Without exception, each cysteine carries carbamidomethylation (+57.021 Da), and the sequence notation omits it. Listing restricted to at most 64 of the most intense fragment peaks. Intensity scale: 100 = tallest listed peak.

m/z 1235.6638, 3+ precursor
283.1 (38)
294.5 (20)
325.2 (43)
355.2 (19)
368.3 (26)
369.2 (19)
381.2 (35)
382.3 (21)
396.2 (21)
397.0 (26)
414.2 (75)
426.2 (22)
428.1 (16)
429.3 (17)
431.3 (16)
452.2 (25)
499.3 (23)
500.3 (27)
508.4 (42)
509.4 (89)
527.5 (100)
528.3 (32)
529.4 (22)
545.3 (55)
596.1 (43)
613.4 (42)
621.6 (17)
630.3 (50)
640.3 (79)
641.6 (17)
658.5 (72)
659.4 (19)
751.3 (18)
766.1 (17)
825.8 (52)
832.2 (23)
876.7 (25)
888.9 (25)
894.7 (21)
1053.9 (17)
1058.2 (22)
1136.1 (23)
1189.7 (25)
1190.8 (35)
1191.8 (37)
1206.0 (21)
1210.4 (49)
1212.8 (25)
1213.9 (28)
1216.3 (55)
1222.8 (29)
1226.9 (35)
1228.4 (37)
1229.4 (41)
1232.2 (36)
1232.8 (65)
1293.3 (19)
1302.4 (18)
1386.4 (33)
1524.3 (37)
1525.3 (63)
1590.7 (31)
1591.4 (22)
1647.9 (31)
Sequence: GATALLMPSFIEGYGLPVVEAAASGLPVVASDIPVHR
How sure: fairly high
Chemical formula: C169H270N42O49S
Share of listed intensity explained: 38%
Cleavages seen: 11 of 36
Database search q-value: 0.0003
Measured neutral mass: 3703.970 Da
Assignments: 527.5 is b6; 509.4 is b6-H2O; 640.3 is b7-H2O; 414.2 is b5; 658.5 is b7; 825.8 is y25³⁺; 630.3 is y19³⁺; 508.4 is y4; 283.1 is b4-H2O; 1524.3 is y30²⁺; 1647.9 is b34²⁺; 1189.7 is y11; 499.3 is a6; 894.7 is y8; 396.2 is b5-H2O; 659.4 is b7 M+1; 1293.3 is y26-H2O²⁺; 1302.4 is y26²⁺; 621.6 is y5

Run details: The analysed material came from Methylorubrum extorquens PA1. Sample conditions: strain: PA1; material: bacterial cells. Cleaved with trypsin. For these measurements the instrument was Orbitrap Fusion and fragmentation was done by HCD. Fragment masses are of low resolution, good to about 0.5 m/z.